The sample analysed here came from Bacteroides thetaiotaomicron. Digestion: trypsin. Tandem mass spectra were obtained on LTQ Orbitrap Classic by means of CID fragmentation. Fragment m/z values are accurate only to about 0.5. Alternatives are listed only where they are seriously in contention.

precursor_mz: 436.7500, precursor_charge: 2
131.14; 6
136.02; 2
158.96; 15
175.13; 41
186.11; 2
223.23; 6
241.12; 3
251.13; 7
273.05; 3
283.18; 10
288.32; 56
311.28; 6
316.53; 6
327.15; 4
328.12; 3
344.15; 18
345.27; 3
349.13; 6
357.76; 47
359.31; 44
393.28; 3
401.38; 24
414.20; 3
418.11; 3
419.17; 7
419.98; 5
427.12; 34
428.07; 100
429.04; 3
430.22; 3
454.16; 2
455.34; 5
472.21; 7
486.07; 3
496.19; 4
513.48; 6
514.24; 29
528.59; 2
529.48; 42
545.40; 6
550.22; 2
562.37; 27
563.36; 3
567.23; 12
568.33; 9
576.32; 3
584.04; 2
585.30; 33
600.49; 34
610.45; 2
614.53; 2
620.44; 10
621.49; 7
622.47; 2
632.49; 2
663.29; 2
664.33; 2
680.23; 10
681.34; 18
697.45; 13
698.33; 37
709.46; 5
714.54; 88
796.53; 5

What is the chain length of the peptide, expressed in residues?
The peptide is 8 residues long.

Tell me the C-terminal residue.
R, that is, arginine.

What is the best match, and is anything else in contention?
SANAQLIR
Confidence: 99%

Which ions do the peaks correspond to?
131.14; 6 a2
136.02; 2 ?
158.96; 15 b2
175.13; 41 y1
186.11; 2 ?
223.23; 6 ?
241.12; 3 ?
251.13; 7 ?
273.05; 3 b3
283.18; 10 ?
288.32; 56 y2
311.28; 6 ?
316.53; 6 ?
327.15; 4 b4-NH3
328.12; 3 ?
344.15; 18 b4
345.27; 3 ?
349.13; 6 ?
357.76; 47 y6(2+)
359.31; 44 ?
393.28; 3 y7(2+)
401.38; 24 y3
414.20; 3 ?
418.11; 3 ?
419.17; 7 ?
419.98; 5 ?
427.12; 34 ?
428.07; 100 parent-H2O(2+)
429.04; 3 ?
430.22; 3 ?
454.16; 2 b5-H2O
455.34; 5 b5-NH3
472.21; 7 b5
486.07; 3 ?
496.19; 4 ?
513.48; 6 ?
514.24; 29 ?
528.59; 2 ?
529.48; 42 y4
545.40; 6 ?
550.22; 2 ?
562.37; 27 ?
563.36; 3 ?
567.23; 12 b6-H2O
568.33; 9 ?
576.32; 3 ?
584.04; 2 ?
585.30; 33 b6
600.49; 34 y5
610.45; 2 ?
614.53; 2 ?
620.44; 10 ?
621.49; 7 ?
622.47; 2 ?
632.49; 2 ?
663.29; 2 ?
664.33; 2 ?
680.23; 10 b7-H2O
681.34; 18 b7-NH3
697.45; 13 y6-NH3
698.33; 37 b7
709.46; 5 ?
714.54; 88 y6
796.53; 5 ?

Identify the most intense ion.
You are looking at parent-H2O(2+) at m/z 428.07, which corresponds to the whole peptide after loss of water.